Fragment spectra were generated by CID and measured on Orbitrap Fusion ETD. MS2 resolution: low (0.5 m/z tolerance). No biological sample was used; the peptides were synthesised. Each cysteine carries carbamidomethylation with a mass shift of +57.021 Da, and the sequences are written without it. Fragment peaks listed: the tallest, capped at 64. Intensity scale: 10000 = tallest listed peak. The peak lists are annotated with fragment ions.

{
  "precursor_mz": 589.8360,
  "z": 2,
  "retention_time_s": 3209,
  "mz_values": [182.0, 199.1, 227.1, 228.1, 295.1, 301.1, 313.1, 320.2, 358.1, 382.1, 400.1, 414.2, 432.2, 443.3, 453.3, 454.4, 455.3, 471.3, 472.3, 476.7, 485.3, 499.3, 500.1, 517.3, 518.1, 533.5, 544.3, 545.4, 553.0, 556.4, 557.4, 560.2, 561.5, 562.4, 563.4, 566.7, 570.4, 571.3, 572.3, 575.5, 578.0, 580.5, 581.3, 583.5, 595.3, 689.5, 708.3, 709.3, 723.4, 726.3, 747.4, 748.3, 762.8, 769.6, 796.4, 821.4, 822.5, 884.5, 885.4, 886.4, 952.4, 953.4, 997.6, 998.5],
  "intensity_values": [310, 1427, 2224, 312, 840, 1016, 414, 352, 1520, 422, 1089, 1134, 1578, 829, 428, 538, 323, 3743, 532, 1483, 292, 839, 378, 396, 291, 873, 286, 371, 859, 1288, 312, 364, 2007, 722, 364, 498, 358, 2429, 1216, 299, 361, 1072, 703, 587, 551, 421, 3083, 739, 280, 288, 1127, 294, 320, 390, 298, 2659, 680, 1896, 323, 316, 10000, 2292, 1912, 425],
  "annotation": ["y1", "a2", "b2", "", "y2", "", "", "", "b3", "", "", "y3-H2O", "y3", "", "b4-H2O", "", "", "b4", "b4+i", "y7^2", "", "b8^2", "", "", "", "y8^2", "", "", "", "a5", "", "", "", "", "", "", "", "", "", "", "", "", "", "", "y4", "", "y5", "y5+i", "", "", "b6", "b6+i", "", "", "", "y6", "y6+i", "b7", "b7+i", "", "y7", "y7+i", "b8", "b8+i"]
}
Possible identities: {"IIMILYHLY": "99%"}
Modifications: none; Formula: C59H91N11O12S; Calculated monoisotopic mass: 1177.6569 Da; Mass error: +0.4 ppm; Explained intensity: 67%; Bond coverage: 8 of 8; Measured neutral mass: 1177.657 Da; Residues the ladder does not order: none